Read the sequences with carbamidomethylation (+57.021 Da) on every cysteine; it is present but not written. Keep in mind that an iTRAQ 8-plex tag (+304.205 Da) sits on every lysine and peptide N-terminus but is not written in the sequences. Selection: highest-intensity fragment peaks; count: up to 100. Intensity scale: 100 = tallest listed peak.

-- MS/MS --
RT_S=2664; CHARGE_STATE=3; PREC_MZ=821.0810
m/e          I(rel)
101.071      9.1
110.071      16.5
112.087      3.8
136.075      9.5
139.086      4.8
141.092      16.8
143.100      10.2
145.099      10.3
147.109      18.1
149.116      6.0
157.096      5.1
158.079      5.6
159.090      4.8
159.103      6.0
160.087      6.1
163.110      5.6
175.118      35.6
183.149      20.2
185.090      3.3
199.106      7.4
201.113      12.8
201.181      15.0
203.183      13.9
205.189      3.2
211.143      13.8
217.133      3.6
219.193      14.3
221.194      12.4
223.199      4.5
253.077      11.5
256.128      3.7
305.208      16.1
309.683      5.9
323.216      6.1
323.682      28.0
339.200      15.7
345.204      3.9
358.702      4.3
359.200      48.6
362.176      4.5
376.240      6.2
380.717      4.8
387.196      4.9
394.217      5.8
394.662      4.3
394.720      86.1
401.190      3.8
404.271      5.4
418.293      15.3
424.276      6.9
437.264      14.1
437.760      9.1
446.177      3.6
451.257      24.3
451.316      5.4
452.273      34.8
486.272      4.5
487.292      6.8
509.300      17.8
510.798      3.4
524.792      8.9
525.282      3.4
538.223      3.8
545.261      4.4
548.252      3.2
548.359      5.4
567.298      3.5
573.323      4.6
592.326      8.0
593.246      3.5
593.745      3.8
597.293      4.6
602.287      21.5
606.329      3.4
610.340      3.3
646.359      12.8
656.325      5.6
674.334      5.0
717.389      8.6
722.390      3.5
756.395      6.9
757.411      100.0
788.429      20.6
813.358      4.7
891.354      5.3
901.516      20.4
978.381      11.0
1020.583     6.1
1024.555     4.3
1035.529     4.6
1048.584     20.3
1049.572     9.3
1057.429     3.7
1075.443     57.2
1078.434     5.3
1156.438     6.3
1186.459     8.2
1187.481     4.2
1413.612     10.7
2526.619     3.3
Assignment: FGHAAIFPLQPSCEGPTGDR, 0.99
Mods: only the fixed ones
Molecular formula: C102[13C]7H165N30[15N]O32S
Calculated monoisotopic mass: 2460.2163 Da
Error: +2.0 ppm
Share of listed intensity explained: 55%
Bond coverage: 14 of 19
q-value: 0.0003
Protein match: Peptidase M3A/M3B catalytic domain-containing protein (C7M84_019277, A0A3R7PE80)
Protein's organism: Penaeus vannamei
Assigned peaks:
394.720	b5(2+)
1075.443	y10
359.200	b4(2+)
175.118	y1
452.273	b1
323.682	b3(2+)
451.257	b6(2+)
602.287	y6
788.429	b5
901.516	b6
1048.584	b7
183.149	internal PL-CO
509.300	b2
110.071	Imm-H
305.208	intact tag
339.200	internal PLQ
211.143	internal PL
646.359	b3
978.381	y9
1413.612	y13
101.071	Imm-Q
524.792	b7(2+)
717.389	b4
1186.459	y11-NH3
199.106	internal PT
424.276	a1
1020.583	a7
891.354	y8
157.096	internal PS-CO
573.323	b8(2+)
545.261	y5
538.223	y10(2+)
593.745	y11-NH3(2+)
112.087	Imm-R-NH3
1057.429	y10-H2O
256.128	internal GPT
446.177	y8(2+)
593.246	y11-H2O(2+)
185.090	internal PS

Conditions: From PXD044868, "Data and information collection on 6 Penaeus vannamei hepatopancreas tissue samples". Sample source (organism): Penaeus vannamei. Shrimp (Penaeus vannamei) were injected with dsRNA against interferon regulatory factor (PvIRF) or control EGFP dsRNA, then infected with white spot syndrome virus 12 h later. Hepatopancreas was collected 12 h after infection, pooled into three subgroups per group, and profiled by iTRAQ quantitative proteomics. Recorded for this sample: material: hepatopancreas; treatment: white spot syndrome virus infection; time: 12 h post infection. Proteins were subjected to digestion with trypsin. Measurements were performed with Q Exactive HF as the instrument.